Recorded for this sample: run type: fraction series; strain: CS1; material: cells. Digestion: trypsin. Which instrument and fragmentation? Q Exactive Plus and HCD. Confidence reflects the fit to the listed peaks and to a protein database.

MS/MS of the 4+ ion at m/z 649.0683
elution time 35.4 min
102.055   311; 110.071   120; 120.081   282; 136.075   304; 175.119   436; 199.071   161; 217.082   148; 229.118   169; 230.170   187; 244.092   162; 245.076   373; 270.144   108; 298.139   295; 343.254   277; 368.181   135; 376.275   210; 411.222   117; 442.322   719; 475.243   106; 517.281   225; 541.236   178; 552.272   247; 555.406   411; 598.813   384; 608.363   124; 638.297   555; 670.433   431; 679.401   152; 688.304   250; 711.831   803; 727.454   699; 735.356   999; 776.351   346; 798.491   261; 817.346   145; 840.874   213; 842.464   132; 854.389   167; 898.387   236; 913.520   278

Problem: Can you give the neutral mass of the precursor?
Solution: 2592.244 Da; that is (m/z − 1.00728) times 4.

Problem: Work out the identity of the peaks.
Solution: 175.12 [y1 +R]; 475.24 [y3 +YH]; 735.36 [y5 +PY]; 368.18 [y5(2+)]; 552.27 [y8(2+) +RPD]; 711.83 [y11(2+) +FGD]; 776.35 [y12(2+) +E]; 840.87 [y13(2+) +E]; 898.39 [y14(2+) +D]; 343.25 [b1 +[+229.1629]-I]; 442.32 [b2 +V]; 555.41 [b3 +L]; 670.43 [b4 +D]; 727.45 [b5 +G]; 798.49 [b6 +A]; 913.52 [b7 +D]; 217.08 [internal-DE-CO]; 229.12 [internal-LD]; 244.09 [internal-DGA]; 245.08 [internal-DE]; 102.06 [Imm-E]; 110.07 [Imm-H]; 120.08 [Imm-F]; 136.08 [Imm-Y]; 230.17 [tag ion]

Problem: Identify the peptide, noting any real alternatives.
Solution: [+229.1629]-IVLDGADEEFGDRPDPYYHR (99%)

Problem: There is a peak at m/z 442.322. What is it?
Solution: It is b2 at m/z 442.322: the first 2 residues (IV), charge 1+.

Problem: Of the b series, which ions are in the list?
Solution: b1, b2, b3, b4, b5, b6 and b7.

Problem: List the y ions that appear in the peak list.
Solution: y1, y3, y5, y8, y11, y12, y13 and y14.

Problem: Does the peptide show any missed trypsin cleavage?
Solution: The peptide contains none.